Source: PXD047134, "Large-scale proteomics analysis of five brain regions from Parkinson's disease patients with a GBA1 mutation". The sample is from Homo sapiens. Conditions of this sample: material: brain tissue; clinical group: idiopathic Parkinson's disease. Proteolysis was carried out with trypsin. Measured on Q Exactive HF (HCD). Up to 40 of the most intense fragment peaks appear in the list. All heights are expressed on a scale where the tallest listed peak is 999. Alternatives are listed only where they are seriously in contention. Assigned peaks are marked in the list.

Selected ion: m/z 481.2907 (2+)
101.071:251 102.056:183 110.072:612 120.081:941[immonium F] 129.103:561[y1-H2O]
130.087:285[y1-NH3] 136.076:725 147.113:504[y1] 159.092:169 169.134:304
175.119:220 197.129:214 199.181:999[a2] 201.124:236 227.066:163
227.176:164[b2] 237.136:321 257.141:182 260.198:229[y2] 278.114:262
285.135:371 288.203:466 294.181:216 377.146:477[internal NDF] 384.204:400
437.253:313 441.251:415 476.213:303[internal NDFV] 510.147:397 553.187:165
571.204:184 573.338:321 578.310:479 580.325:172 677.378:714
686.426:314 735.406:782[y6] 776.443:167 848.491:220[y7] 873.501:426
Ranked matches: {"LINDFVIK": "99%"}
Precursor error: +2.5 ppm
Intensity explained: 37%
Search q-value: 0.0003
From protein: Anoctamin-3 (ANO3, Q9BYT9)
Residues: 126-133
Species: Homo sapiens